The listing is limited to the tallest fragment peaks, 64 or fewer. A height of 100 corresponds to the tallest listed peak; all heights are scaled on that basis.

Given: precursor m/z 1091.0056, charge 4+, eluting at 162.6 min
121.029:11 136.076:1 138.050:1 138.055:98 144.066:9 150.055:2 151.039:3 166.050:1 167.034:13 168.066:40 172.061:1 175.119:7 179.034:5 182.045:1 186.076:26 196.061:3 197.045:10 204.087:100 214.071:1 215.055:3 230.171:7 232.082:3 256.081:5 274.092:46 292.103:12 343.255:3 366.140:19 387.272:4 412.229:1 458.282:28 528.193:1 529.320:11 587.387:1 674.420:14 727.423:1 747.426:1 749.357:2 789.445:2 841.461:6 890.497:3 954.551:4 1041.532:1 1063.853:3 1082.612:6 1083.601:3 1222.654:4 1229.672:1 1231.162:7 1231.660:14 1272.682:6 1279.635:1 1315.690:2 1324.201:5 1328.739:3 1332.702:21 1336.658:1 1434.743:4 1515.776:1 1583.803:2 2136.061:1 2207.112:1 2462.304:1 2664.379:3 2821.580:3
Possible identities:
1) [TMT6plex]-LDAPTNLQFVNETDSTVLVR with an N-glycan of about 1899 Da, composition not settled, taking the precursor as the M+1 isotope peak	90%
Measured neutral mass: 4359.993 Da
Peak identities: y1 = 175.119, y3 = 387.272, y5 = 587.387, y6 = 674.420, y7 = 789.445, y8 = 890.497, b1 = 343.255, b2 = 458.282, b3 = 529.320, b5 = 727.423, b6 = 841.461, b7 = 954.551, b8 = 1082.612, b9 = 1229.672, b10 = 1328.739, HexNAc fragment oxonium = 138.055, HexNAc fragment oxonium = 144.066, HexNAc-2H2O oxonium = 168.066, HexNAc-H2O oxonium = 186.076, HexNAc oxonium = 204.087, HexHexNAc oxonium = 366.140, Hex2HexNAc oxonium = 528.193, Y0++ = 1231.162, Y1++ = 1332.702, Y1 = 2664.379, cleaved tag = 230.171, Y0++ isotope = 1231.660

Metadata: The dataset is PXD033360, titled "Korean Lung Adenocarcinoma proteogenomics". The specimen is from Homo sapiens. Recorded for this sample: material: lung tissue; clinical group: never-smoker lung adenocarcinoma without EGFR or ALK alteration; extract: tryptic peptides, high-pH reversed-phase fraction, global proteome; fraction: 5. Protease: trypsin. Recorded with HCD fragmentation (instrument: Q Exactive).